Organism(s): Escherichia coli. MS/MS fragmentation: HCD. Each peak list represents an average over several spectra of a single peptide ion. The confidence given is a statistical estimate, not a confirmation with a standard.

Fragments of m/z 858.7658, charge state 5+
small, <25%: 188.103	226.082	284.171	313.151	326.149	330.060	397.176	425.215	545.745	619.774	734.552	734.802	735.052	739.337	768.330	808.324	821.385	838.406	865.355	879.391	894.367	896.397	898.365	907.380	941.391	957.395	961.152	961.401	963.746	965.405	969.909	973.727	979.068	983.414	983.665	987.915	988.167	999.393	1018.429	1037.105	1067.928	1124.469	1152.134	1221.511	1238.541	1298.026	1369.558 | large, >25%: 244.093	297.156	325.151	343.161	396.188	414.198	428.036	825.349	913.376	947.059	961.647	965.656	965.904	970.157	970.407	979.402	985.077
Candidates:
* ENVAPNNVDNNGVNTGSGGTMLHSDGSSMNNDGM[Oxidation]TKDEEHK, 80%
* ENVAPNNVDNNGVNTGSGGTMLHSDGSSM[Oxidation]NNDGMTKDEEHK, 10%
Same sequence; the site is what is uncertain.
Protein's organism: Escherichia coli
Ion assignments, taking the likeliest candidate: b2-H2O 226.082, b2 244.093, y2 284.171, b3-H2O 325.151, internal PNN 326.149, b3 343.161, b4-H2O 396.188, b4-NH3 397.176, b4 414.198, internal PNNV 425.215, y9++ 545.745, b7 739.337, b8-NH3 821.385, b8 838.406, y24+++ 865.355, y25+++ 894.367, y16++ 898.365, y26+++ 913.376, y27+++ 947.059, y28+++ 985.077, y18++ 999.393, y30+++ 1037.105, y19++ 1067.928, y20++ 1124.469, b12-NH3 1221.511, b12 1238.541, y26++ 1369.558